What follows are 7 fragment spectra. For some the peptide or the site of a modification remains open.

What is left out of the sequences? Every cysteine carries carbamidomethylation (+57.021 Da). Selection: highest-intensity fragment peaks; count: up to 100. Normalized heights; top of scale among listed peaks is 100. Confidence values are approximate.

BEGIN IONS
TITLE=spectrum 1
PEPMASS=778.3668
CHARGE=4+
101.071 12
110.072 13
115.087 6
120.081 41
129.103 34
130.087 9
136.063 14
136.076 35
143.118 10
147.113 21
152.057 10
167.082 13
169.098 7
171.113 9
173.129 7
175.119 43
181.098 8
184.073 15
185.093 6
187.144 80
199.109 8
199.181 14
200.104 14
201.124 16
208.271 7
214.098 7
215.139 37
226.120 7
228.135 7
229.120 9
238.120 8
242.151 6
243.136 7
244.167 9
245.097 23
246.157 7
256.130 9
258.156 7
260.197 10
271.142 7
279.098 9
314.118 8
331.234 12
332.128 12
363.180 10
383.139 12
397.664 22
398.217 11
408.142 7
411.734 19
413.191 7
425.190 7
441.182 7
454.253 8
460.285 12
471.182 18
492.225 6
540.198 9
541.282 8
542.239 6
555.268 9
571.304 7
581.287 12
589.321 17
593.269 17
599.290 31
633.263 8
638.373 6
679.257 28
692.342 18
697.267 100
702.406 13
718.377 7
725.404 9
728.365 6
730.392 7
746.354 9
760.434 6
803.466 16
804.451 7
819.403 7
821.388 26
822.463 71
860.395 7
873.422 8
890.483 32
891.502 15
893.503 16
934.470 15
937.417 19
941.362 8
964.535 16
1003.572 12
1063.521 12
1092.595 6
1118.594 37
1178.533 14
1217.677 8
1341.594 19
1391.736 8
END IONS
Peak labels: nothing assigned
Leading candidate: none found

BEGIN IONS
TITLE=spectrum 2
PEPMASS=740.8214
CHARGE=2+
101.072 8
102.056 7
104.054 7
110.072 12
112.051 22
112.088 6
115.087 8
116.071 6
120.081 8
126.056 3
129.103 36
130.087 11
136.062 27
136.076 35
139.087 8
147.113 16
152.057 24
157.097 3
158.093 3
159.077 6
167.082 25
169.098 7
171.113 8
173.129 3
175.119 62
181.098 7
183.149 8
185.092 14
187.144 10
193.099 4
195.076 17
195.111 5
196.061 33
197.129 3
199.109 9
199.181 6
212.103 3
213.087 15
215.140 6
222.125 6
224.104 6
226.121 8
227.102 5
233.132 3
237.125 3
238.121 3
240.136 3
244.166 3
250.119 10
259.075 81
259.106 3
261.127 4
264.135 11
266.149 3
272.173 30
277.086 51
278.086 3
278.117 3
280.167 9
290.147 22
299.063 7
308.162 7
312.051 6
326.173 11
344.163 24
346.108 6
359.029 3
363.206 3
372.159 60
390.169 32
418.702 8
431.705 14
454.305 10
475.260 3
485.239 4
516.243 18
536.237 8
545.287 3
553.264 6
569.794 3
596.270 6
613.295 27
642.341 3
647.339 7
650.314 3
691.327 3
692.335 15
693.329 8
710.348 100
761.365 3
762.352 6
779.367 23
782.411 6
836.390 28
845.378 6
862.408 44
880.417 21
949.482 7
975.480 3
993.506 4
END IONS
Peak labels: 102.056 [a1], 104.054 [imm. M], 112.088 [imm. R-NH3], 158.093 [y1-NH3], 175.119 [y1], 187.144 [int LT-CO], 195.111 [int PP], 197.129 [int LT-H2O], 199.109 [int PE-CO], 213.087 [b2-CH4SO], 215.140 [int LT], 227.102 [int PE], 233.132 [int M(+15.99)L-CO], 259.075 [b2-H2O], 261.127 [int M(+15.99)L], 277.086 [b2], 278.086 [b2 M+1], 290.147 [y2], 326.173 [b3-CH4SO], 372.159 [b3-H2O], 390.169 [b3], 475.260 [int M(+15.99)LLT], 485.239 [b4-H2O], 516.243 [y4], 536.237 [int PPPED], 596.270 [y5-NH3], 613.295 [y5], 692.335 [y6-H2O], 693.329 [y6-H2O M+1], 710.348 [y6], 779.367 [y7-H3PO4], 880.417 [y8-H3PO4], 993.506 [y9-H3PO4]
Leading candidate: EM(+15.99)LLTS(+79.97)PPPEDR
Confidence: highly likely, 90%
Not ruled out: EM(+15.99)LLT(+79.97)SPPPEDR, less likely, 5%
The doubt is over which residue is modified.
Mods: oxidation on M2 and phosphorylation on S6 | Molecular formula: C59H98N15O25PS | Precursor error: -2.3 ppm | Residues the ladder does not order: E1-M2, L4-S6, P9-E10

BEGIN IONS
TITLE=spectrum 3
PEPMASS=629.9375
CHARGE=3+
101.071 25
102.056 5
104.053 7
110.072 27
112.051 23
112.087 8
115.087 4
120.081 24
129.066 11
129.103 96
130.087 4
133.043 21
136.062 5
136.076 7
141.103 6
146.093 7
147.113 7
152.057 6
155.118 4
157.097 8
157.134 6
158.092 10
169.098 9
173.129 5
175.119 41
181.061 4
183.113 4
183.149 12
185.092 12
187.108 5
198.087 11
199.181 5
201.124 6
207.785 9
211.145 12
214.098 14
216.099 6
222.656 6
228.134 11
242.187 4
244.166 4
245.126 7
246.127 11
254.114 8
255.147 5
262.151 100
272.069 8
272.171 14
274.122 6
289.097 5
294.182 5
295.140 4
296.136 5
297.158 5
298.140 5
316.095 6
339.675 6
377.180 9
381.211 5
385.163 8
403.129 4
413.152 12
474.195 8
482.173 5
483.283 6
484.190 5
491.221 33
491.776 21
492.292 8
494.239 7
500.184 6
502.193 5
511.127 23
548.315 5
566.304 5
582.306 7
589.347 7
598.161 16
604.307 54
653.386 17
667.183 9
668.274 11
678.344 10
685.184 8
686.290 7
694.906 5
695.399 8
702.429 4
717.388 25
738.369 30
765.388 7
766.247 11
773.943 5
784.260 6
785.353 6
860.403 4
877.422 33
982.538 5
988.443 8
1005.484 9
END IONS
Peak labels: 101.071 [imm. Q], 104.053 [imm. M], 112.087 [imm. R-NH3], 133.043 [imm. C(cam)], 157.097 [a2], 158.092 [y1-NH3], 175.119 [y1], 185.092 [b2], 245.126 [y2-NH3], 254.114 [b3-H3PO4], 262.151 [y2], 377.180 [y3], 474.195 [y4-NH3], 491.221 [y4], 494.239 [y8-H2O^2], 500.184 [b5-H3PO4], 511.127 [int PS(+79.97)MD], 598.161 [b5], 604.307 [y5], 667.183 [b6-H2O], 685.184 [b6], 686.290 [b7-H3PO4], 717.388 [y6], 766.247 [b7-H2O], 784.260 [b7], 785.353 [b8-H3PO4], 860.403 [y7-NH3], 877.422 [y7], 988.443 [y8-NH3], 1005.484 [y8]
Leading candidate: SPS(+79.97)MDSVVQCLLNDSR
Confidence: more likely than not, 80%
Not ruled out: S(+79.97)PSMDSVVQCLLNDSR, less likely, 15%
The doubt is over which residue is modified.

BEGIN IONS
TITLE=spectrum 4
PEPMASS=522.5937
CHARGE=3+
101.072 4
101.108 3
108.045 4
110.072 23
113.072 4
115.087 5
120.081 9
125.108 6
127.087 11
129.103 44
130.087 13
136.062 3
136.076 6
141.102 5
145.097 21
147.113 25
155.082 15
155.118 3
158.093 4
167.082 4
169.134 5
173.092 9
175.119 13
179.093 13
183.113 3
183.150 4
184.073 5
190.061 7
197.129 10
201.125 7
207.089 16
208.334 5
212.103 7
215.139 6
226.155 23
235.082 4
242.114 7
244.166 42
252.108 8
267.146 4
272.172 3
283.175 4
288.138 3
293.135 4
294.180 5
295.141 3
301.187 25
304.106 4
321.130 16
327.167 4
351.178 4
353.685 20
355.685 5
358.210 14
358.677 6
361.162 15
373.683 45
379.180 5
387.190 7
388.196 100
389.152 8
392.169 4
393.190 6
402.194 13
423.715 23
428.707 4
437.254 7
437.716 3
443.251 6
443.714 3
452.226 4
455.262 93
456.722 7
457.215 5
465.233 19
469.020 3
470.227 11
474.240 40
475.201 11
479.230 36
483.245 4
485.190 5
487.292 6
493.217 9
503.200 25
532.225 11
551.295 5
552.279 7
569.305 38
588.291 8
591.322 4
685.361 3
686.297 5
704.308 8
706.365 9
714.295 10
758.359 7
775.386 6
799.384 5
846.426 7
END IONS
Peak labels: nothing assigned
Leading candidate: no reliable match

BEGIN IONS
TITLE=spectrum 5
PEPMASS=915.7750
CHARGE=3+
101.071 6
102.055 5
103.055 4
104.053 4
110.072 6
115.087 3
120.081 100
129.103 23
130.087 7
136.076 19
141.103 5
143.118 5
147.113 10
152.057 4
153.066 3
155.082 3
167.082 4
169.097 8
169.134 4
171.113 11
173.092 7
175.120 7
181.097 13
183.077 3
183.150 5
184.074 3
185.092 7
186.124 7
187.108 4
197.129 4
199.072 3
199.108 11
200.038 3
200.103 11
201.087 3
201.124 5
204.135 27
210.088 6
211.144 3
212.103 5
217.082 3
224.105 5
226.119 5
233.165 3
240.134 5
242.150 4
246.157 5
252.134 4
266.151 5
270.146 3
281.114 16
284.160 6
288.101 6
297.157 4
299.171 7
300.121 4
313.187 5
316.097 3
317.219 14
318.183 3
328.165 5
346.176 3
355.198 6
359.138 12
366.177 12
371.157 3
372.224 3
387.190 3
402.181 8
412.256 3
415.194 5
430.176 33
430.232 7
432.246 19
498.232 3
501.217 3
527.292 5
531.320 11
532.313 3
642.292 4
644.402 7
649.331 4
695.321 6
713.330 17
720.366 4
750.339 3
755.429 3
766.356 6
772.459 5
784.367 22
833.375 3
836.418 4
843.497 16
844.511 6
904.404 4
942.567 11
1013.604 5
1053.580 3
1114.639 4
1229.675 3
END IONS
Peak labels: 101.071 [imm. Q], 104.053 [imm. M], 115.087 [a2], 120.081 [imm. F], 129.103 [y1-H2O], 130.087 [y1-NH3], 141.103 [int AP-CO], 143.118 [int VA-CO], 147.113 [y1], 155.082 [int TA-H2O], 167.082 [int PS-H2O], 169.097 [int AP], 171.113 [int VA], 173.092 [int TA], 181.097 [int PT-H2O], 185.092 [int PS], 186.124 [y2-H2O], 187.108 [y2-NH3], 199.072 [int TD-H2O], 199.108 [int PT], 200.103 [int AQ], 204.135 [y2], 212.103 [b3-H3PO4], 217.082 [int TD], 242.150 [int QI], 252.134 [int APT-H2O], 266.151 [int PSV-H2O], 270.146 [int APT], 284.160 [int PSV], 299.171 [int VAQ], 313.187 [int AQI], 317.219 [y3], 328.165 [int PTF-H2O], 346.176 [int PTF], 355.198 [int APSV], 359.138 [b4-H3PO4], 387.190 [int DTAV], 412.256 [int VAQI], 430.176 [b5-H3PO4], 432.246 [y4], 531.320 [y5], 644.402 [y6], 713.330 [b8-H3PO4], 755.429 [y7-NH3], 772.459 [y7], 784.367 [b9-H3PO4], 843.497 [y8], 844.511 [y8 M+1], 942.567 [y9], 1013.604 [y10], 1114.639 [y11], 1229.675 [y12]
Leading candidate: AAS(+79.97)M(+15.99)APSVAPTFSTTDTAVAQIVDIGK
Confidence: about even, 40%
Not ruled out: AASM(+15.99)APS(+79.97)VAPTFSTTDTAVAQIVDIGK, less likely, 20%; AASM(+15.99)APSVAPTFS(+79.97)TTDTAVAQIVDIGK, less likely, 15%; AASM(+15.99)APSVAPTFST(+79.97)TDTAVAQIVDIGK, less likely, 10%
The doubt is over which residue is modified.

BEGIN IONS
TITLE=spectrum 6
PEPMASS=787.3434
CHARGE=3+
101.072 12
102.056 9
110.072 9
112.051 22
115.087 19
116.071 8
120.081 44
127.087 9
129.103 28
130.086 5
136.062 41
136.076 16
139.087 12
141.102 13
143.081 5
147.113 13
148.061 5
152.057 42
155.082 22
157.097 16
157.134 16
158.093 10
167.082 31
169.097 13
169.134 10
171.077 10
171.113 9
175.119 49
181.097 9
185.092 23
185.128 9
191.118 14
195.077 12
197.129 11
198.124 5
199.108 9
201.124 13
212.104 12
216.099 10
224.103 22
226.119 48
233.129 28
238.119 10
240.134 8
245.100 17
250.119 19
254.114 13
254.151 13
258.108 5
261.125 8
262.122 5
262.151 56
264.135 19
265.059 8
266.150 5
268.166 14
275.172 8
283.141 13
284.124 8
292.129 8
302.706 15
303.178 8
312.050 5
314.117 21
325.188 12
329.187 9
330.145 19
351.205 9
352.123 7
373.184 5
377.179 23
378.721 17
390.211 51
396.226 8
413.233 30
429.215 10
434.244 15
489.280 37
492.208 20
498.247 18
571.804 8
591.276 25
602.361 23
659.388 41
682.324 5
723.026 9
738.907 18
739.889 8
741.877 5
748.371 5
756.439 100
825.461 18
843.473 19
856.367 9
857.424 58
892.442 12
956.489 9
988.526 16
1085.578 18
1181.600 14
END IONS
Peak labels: nothing assigned
Leading candidate: no reliable match

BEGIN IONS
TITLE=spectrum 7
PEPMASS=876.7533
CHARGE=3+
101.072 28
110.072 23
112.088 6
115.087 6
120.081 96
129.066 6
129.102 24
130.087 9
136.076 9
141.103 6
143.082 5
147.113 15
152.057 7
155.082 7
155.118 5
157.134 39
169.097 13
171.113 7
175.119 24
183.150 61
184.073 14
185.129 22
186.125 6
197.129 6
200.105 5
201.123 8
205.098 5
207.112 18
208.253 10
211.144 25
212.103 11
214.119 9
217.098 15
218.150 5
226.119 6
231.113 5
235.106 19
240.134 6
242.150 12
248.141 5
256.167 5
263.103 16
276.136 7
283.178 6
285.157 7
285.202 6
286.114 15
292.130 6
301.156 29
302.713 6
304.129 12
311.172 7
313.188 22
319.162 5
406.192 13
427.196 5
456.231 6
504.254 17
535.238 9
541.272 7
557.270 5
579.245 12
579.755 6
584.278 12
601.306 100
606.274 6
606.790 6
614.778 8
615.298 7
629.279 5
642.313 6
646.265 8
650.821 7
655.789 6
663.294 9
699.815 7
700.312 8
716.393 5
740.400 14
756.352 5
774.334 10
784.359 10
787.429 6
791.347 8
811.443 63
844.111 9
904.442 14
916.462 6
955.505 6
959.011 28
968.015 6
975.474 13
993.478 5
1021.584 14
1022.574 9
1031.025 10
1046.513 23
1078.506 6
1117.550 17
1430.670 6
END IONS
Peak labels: 101.072 [imm. Q], 112.088 [imm. R-NH3], 129.102 [y1-H2O], 130.087 [y1-NH3], 147.113 [y1], 285.202 [b2], 301.156 [y3-H2O], 319.162 [y3], 406.192 [y4], 535.238 [y5], 579.245 [b10^2], 579.755 [b10^2 M+1], 646.265 [y6-NH3], 650.821 [b13-H3PO4^2], 655.789 [b12-NH3^2], 663.294 [y6], 699.815 [b13^2], 700.312 [b13^2 M+1], 756.352 [b14^2], 774.334 [y7-NH3], 791.347 [y7], 904.442 [y8], 975.474 [y9], 1046.513 [y10], 1117.550 [y11]
Leading candidate: RKS(+79.97)M(+15.99)TNTGANVAALAAALQQESGDK
Confidence: about even, 50%
Not ruled out: RKSM(+15.99)T(+79.97)NTGANVAALAAALQQESGDK, less likely, 25%; RKSM(+15.99)TNT(+79.97)GANVAALAAALQQESGDK, less likely, 25%
The doubt is over which residue is modified.

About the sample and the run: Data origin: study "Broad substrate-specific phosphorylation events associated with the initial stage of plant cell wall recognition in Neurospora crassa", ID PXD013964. Source species: Neurospora crassa. Instrument | Q Exactive.